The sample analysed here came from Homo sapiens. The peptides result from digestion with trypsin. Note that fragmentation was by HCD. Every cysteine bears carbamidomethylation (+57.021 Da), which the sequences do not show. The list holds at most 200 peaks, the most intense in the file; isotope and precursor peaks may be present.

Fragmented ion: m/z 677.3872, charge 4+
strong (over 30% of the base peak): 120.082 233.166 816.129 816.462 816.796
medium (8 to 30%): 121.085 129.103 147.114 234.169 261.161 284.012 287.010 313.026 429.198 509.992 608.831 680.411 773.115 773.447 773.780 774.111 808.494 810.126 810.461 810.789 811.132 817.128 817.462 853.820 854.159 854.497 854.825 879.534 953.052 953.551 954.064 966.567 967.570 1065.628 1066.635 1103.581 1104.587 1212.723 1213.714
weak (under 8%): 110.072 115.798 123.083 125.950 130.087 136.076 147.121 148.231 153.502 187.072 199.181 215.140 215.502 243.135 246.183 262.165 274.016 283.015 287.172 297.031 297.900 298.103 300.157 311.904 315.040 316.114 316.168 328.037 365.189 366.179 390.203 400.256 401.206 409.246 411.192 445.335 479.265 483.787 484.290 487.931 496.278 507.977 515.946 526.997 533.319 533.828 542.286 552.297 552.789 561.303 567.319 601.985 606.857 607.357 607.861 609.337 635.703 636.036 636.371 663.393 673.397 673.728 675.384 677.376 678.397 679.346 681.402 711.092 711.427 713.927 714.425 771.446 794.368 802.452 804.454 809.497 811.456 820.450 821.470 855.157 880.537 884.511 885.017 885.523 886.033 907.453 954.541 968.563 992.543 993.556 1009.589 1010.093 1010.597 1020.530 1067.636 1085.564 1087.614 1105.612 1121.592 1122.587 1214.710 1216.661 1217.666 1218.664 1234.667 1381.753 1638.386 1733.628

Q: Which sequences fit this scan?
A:
- FLEGELIHDLLTIFVSAKLASYVK - 99%

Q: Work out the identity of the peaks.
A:
* 147.114 = y1
* 246.183 = y2
* 409.246 = y3
* 496.278 = y4
* 567.319 = y5
* 808.494 = y7
* 879.534 = y8
* 966.567 = y9
* 483.787 = y9^2
* 1065.628 = y10
* 533.319 = y10^2
* 606.857 = y11^2
* 663.393 = y12^2
* 713.927 = y13^2
* 884.511 = y16^2
* 953.052 = y17^2
* 635.703 = y17^3
* 1009.589 = y18^2
* 673.397 = y18^3
* 711.092 = y19^3
* 773.115 = y21^3
* 816.129 = y22^3
* 853.820 = y23^3
* 261.161 = b2
* 390.203 = b3
* 1381.753 = b12
* 129.103 = y1-18
* 130.087 = y1-17
* 233.166 = a2
* 187.072 = internal EG
* 215.140 = internal LT
* 243.135 = internal LE
* 287.172 = internal SAK
* 298.103 = internal EGE-18
* 300.157 = internal LEG
* 316.114 = internal EGE
* 366.179 = internal IHD
* 400.256 = internal SAKL
* 429.198 = internal LEGE
* 479.265 = internal LIHD
* 110.072 = imm. H
* 120.082 = imm. F
* 136.076 = imm. Y
* 121.085 = imm. F 13C
* 234.169 = a2 13C
* 262.165 = b2 13C
* 484.290 = y9^2 13C
* 607.357 = y11^2 13C
* 607.861 = y11^2 13C2
* 636.036 = y17^3 13C
* 636.371 = y17^3 13C2
* 673.728 = y18^3 13C
* 711.427 = y19^3 13C
* 714.425 = y13^2 13C
* 773.447 = y21^3 13C
* 773.780 = y21^3 13C2
* 774.111 = y21^3 13C3
* 809.497 = y7 13C
* 816.462 = y22^3 13C
* 816.796 = y22^3 13C2
* 817.128 = y22^3 13C3
* 854.159 = y23^3 13C
* 854.497 = y23^3 13C2
* 854.825 = y23^3 13C3
* 880.537 = y8 13C
* 885.017 = y16^2 13C
* 885.523 = y16^2 13C2
* 953.551 = y17^2 13C
* 967.570 = y9 13C
* 1066.635 = y10 13C
* 1067.636 = y10 13C2